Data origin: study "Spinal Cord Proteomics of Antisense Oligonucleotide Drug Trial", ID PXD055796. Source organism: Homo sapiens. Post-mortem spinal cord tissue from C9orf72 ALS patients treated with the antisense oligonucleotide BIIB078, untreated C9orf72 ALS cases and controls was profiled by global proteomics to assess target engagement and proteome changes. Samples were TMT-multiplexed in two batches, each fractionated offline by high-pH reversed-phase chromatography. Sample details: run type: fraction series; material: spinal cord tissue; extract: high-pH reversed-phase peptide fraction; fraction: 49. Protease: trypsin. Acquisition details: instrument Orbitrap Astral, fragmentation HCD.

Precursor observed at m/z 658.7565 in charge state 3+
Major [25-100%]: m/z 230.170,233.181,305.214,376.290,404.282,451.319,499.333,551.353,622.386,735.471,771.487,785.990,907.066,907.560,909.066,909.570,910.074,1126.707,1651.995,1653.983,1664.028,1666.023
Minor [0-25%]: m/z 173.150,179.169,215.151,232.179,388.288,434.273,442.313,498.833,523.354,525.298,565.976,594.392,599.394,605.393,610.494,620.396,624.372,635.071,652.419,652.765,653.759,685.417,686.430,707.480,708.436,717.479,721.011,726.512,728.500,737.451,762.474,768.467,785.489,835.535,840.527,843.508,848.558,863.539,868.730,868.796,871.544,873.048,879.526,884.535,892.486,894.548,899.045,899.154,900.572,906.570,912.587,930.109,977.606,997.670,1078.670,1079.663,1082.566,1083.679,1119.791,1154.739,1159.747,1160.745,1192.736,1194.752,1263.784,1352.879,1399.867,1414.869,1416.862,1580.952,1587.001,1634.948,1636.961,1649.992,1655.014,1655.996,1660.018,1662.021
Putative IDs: {"(tmtpro)-VFAILENK(tmtpro)K(tmtpro)": "near certain, 99%"}
PTMs: a TMTpro tag on the N-terminus, a TMTpro tag on K8 and a TMTpro tag on K9
Calculated mass: 1973.2495 Da
Error: -0.9 ppm
Share of listed intensity explained: 34%
Backbone bonds with an ion: 8 of 8
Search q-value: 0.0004
Order not fixed by the main ion series: none
Assigned peaks: 451.319 y1, 442.313 y2²⁺, 997.670 y3, 499.333 y3²⁺, 1126.707 y4, 620.396 y5²⁺, 1352.879 y6, 785.990 y8²⁺, 404.282 b1, 551.353 b2, 622.386 b3, 735.471 b4, 848.558 b5, 977.606 b6, 762.474 b8²⁺, 376.290 a1, 523.354 a2, 594.392 a3, 707.480 a4, 652.765 parent-H2O³⁺, 305.214 tag ion